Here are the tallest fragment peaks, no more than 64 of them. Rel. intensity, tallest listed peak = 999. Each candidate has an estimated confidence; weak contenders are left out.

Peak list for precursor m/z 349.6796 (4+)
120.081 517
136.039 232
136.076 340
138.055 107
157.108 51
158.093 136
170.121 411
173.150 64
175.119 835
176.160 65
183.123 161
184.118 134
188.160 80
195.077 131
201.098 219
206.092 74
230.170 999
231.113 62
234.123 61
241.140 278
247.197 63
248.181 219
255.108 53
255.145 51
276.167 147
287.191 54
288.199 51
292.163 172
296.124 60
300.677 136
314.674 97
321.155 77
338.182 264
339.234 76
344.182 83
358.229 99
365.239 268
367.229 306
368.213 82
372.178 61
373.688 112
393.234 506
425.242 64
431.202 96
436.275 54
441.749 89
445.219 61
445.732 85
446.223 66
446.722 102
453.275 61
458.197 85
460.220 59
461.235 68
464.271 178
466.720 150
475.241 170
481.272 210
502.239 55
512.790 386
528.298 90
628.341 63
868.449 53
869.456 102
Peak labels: 175.12 is y(1)+ +R, 338.18 is y(2)+ +Y, 475.24 is y(3)+ +H, 373.69 is y(5)++ +RN[+0.9840], 431.20 is y(6)++ +D, 466.72 is y(7)++ +A, 502.24 is y(8)++ +A, 393.23 is b(1)+ +[+229.1629]-Y, 464.27 is b(2)+ +A, 461.24 is b(6)++, 157.11 is y(1)-H2O+, 158.09 is y(1)-NH3+, 321.16 is y(2)-NH3+, 365.24 is a(1)+, 436.28 is a(2)+, 458.20 is internal-ADRN[+0.9840], 136.08 is Y immonium, 230.17 is cleaved tag
Sequences that fit:
1) [+229.1629]-YAADRN[+0.9840]HYR, 0.98
Theoretical neutral mass: 1394.6894 Da; Precursor error: -0.1 ppm; Cleavages seen: 7 of 8; From protein: Y-box-binding protein 1 (YBX1, P67809); Protein positions: 138-146; Precursor neutral mass: 1394.689 Da

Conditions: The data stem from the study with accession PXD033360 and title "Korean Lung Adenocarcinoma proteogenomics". The sample comes from Homo sapiens. Experimental condition: material: lung tissue; clinical group: never-smoker lung adenocarcinoma without EGFR or ALK alteration; extract: tryptic peptides, high-pH reversed-phase fraction, global proteome; fraction: 23. Protein digestion was performed with trypsin. These are HCD spectra acquired on Q Exactive.